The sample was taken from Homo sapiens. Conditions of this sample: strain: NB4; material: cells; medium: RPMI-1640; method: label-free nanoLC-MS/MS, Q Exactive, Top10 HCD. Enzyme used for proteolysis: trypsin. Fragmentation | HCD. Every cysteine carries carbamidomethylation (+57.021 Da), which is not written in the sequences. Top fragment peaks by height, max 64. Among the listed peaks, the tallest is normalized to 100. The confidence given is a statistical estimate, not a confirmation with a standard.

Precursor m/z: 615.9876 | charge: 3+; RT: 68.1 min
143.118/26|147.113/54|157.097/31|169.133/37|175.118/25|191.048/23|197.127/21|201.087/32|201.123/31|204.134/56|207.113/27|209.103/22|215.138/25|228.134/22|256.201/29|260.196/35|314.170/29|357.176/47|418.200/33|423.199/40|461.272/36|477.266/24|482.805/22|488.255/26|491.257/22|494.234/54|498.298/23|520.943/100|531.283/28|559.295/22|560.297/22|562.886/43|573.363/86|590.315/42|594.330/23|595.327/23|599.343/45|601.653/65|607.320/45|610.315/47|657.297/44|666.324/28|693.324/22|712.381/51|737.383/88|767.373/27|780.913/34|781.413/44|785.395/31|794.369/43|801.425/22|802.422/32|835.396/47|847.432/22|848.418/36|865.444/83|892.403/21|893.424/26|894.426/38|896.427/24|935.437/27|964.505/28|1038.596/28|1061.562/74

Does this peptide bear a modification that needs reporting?
Modified: yes (carbamylation on the N-terminus).

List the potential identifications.
[+43.0058]-LEHAYKPVQFEGSLGK [confident]

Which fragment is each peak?
  147.113 y1
  157.097 b1
  169.133 int(PV-CO)
  197.127 int(PV)
  201.123 int(SL)
  204.134 y2
  209.103 int(HA)
  228.134 int(VQ)
  423.199 b3
  461.272 y5
  491.257 b8++
  494.234 b4
  520.943 y14+++
  531.283 y10++
  590.315 y6
  595.327 y11++
  610.315 parent-NH3+++
  657.297 b5
  712.381 y13++
  737.383 y7
  780.913 y14++
  781.413 y14++ isotope
  785.395 b6
  847.432 y8-H2O
  848.418 y8-NH3
  865.444 y8
  964.505 y9
  1061.562 y10